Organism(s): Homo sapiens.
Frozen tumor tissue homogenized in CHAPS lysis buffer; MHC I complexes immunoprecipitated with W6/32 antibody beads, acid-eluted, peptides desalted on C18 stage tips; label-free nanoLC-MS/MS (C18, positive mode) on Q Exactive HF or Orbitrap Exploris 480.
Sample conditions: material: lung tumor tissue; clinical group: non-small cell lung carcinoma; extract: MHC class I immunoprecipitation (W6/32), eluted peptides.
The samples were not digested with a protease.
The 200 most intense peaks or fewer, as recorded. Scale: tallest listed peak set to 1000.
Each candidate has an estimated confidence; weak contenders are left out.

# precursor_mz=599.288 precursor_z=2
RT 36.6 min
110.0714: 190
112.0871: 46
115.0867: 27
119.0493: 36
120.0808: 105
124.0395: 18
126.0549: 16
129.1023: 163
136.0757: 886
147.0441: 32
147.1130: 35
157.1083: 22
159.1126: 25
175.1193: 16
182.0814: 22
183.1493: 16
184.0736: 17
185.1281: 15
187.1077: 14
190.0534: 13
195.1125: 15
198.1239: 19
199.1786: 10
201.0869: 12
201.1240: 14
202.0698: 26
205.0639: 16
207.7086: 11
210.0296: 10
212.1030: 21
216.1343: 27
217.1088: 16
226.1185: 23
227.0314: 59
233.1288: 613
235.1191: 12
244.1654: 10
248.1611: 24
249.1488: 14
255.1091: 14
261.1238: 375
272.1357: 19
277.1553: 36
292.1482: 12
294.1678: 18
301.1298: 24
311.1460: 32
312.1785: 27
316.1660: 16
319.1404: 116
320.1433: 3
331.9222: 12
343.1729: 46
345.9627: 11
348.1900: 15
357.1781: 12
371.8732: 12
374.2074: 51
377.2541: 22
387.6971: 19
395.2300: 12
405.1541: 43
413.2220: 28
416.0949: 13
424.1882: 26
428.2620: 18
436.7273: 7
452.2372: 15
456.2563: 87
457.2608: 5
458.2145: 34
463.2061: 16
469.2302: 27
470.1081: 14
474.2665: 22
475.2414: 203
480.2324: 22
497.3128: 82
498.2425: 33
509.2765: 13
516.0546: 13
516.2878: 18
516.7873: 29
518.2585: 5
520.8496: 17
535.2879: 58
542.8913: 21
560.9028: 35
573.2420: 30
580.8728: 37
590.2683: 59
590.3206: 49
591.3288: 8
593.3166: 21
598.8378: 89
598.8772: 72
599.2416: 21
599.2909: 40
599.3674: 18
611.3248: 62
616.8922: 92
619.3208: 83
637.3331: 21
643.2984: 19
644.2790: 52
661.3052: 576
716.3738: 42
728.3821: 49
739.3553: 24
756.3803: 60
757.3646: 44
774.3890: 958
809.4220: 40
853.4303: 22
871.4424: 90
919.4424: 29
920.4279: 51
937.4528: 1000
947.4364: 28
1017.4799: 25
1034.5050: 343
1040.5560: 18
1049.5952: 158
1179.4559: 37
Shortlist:
1. YPYLADRHY: 99%
Modifications: none | Molecular formula: C57H76N14O15 | Calculated monoisotopic mass: 1196.5615 Da | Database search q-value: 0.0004 | Protein: RNA-binding protein 7 (RBM7, Q9Y580) | Location: 205-213 | Organism: Homo sapiens | Precursor neutral mass: 1196.561 Da | Order not shown by the fragments: none
Ions assigned: 937.4528 y7, 774.3890 y6, 136.0757 immonium Y, 233.1288 a2, 661.3052 y5, 261.1238 b2, 1034.5050 y8, 475.2414 y3, 110.0714 immonium H, 319.1404 y2, 456.2563 internal-LADR, 756.3803 y6-H2O, 590.2683 y4, 644.2790 y5-NH3, 374.2074 internal-PYL, 920.4279 y7-NH3, 112.0871 immonium R-NH3, 343.1729 internal-ADR, 757.3646 y6-NH3, 716.3738 internal-PYLADR, 599.2909 parent++, 277.1553 internal-YL, 458.2145 y3-NH3, 573.2420 y4-NH3, 919.4424 y7-H2O, 469.2302 y7++, 424.1882 b3, 1017.4799 y8-NH3, 301.1298 y2-H2O, 480.2324 internal-ADRH, 182.0814 y1, 272.1357 internal-DR, 387.6971 y6++, 643.2984 y5-H2O, 294.1678 internal-RH, 348.1900 internal-YLA, 185.1281 internal-LA, 457.2608 internal-LADR isotope, 320.1433 y2 isotope